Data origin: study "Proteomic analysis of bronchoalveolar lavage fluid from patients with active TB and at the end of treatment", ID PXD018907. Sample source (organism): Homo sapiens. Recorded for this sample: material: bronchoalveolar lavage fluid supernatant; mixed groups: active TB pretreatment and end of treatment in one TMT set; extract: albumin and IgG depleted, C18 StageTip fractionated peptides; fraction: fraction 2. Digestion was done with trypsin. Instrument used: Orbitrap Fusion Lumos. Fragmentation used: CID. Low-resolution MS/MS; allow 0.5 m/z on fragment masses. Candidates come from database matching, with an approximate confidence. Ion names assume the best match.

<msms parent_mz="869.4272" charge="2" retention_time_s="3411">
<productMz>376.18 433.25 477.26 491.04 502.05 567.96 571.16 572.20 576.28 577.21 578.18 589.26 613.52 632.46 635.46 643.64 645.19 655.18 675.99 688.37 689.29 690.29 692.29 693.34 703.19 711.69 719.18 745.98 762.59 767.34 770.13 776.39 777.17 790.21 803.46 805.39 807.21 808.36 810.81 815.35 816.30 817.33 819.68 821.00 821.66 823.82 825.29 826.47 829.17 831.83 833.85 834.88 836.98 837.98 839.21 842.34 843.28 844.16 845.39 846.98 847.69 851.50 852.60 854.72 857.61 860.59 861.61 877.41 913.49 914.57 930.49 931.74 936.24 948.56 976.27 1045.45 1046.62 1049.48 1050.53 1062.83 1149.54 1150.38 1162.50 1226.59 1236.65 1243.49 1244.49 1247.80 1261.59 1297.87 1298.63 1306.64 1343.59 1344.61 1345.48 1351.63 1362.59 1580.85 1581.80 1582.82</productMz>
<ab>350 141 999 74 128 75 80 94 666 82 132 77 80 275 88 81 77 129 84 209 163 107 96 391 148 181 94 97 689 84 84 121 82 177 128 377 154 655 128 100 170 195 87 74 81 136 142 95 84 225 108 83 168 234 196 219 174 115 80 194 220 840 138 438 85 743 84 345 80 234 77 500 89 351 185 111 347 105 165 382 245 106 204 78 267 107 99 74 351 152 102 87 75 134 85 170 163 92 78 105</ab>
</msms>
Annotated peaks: y1 (376.18); y2 (477.26); b5 (502.05); b6-H2O (571.16); y3 (576.28); y3 M+1 (577.21); b6 (589.26); y4 (762.59); y12^2+ (776.39); b8 (790.21); precursor-H2O^2+ (860.59); y5 (877.41); y6-H2O (930.49); y6 (948.56); b10 (976.27); y7 (1062.83); y8 (1149.54); y8 M+1 (1150.38); b11 (1162.50); y9 (1236.65); b12-H2O (1243.49); b12 (1261.59); b13-H2O (1344.61); y10 (1351.63); b13 (1362.59)
Interpretation: VSEADSSNADWVTK(tmt)
Confidence in the match: high, 99%
Elemental formula: C71[13C]4H117N18[15N]O28
Calculated monoisotopic mass: 1736.8420 Da
Error: -1.2 ppm
Intensity explained: 38%
Bonds covered: 11 of 13
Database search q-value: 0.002
Protein: Complement factor B (CFB, P00751)
Position in protein: 324-337
Measured neutral mass: 1736.840 Da